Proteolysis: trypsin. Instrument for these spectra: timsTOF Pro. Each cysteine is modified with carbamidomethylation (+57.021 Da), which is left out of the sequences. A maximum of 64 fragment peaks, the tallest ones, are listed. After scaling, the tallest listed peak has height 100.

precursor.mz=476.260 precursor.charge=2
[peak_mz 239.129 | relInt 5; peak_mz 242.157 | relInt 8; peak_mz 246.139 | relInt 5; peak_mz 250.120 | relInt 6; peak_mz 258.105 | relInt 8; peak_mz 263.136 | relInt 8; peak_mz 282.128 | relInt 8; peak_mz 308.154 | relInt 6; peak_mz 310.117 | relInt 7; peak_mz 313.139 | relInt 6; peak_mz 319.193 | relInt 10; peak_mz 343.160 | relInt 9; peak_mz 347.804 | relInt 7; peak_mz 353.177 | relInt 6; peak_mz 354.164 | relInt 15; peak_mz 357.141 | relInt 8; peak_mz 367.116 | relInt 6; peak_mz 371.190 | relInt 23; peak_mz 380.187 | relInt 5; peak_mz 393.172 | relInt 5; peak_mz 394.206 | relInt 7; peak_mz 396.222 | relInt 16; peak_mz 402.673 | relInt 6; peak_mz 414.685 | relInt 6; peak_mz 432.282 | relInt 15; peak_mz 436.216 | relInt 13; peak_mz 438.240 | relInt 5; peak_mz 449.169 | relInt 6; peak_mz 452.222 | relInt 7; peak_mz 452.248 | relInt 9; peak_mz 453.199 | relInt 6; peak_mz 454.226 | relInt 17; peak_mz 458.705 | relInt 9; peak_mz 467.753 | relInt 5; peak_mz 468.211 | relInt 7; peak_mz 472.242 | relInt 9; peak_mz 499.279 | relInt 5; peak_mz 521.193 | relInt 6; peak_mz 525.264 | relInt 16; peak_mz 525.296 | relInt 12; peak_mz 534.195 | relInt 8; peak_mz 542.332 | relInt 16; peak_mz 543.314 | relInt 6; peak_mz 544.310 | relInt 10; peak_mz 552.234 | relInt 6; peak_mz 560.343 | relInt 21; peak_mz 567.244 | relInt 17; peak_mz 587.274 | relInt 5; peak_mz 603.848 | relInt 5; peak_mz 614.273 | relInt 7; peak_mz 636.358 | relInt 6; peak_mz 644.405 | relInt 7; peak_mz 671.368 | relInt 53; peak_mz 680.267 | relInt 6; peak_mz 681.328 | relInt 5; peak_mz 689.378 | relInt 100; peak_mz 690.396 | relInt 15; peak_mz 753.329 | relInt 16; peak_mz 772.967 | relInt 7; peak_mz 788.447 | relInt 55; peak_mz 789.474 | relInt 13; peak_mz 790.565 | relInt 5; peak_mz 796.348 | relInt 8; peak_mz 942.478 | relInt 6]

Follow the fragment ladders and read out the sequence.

The precursor has m/z 476.260 and charge 2+, which gives a neutral mass of 950.505 Da.

y series, C-terminal residue first, counted from water plus a proton (19.018):
y? 319.193: +300.175 = an open gap
y? 432.282: +113.089 = L/I
y? 560.343: +128.061 = Q
y? 689.378: +129.035 = E
y? 788.447: +99.069 = V
From the final y ion to the whole peptide (MH+): 163.07 = Y

Combined: YVEQL<gap 300.175>. These steps give only the mass of each gap. Read L as L or I.

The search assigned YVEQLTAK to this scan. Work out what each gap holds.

300.175 = TAK (calculated 300.180)
The peptide's calculated mass is 950.507 Da.

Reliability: 99%
Annotation: 319.193: y3, 432.282: y4, 560.343: y5, 689.378: y6, 788.447: y7, 263.136: b2, 542.332: y5-18, 543.314: y5-17, 671.368: y6-18, 467.753: prec-17(2+), 353.177: internal EQL-18, 371.190: internal EQL